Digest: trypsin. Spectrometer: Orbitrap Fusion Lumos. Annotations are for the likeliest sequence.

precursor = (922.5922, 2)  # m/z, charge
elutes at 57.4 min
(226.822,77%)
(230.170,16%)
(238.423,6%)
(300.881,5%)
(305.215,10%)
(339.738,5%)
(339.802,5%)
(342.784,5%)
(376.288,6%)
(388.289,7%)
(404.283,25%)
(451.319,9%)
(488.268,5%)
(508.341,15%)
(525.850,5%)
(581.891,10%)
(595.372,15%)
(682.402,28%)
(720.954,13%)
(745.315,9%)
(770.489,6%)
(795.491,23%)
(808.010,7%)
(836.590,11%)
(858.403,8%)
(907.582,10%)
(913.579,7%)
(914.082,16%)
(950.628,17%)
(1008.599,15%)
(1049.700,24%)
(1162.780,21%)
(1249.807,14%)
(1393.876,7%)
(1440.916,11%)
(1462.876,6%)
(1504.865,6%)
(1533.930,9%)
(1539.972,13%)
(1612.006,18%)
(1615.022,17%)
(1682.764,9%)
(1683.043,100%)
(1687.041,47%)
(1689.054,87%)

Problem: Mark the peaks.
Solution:
m/z 451.319: y(1)
m/z 508.341: y(2)
m/z 595.372: y(3)
m/z 682.402: y(4)
m/z 795.491: y(5)
m/z 1008.599: y(7)
m/z 1440.916: y(8)
m/z 720.954: y(8)²⁺
m/z 404.283: b(1)
m/z 836.590: b(2)
m/z 950.628: b(3)
m/z 1049.700: b(4)
m/z 1162.780: b(5)
m/z 581.891: b(5)²⁺
m/z 1249.807: b(6)
m/z 1393.876: b(8)
m/z 376.288: a(1)
m/z 913.579: p-H2O²⁺
m/z 914.082: p-NH3²⁺
m/z 305.215: cleaved tag

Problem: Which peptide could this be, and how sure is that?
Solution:
1) [TMTpro]-VK[TMTpro]NVLSSGK[TMTpro], 99%

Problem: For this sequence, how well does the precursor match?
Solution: The theoretical value, m/z 922.5929, yields a relative error of -0.8 ppm.

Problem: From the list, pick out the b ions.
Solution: b1, b2, b3, b4, b5, b6 and b8.

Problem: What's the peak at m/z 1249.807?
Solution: The peak at m/z 1249.807 belongs to b(6), i.e. the first 6 residues (VKNVLS), charge 1+.

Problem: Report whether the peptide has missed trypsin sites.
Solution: Uncut after K2; total 1.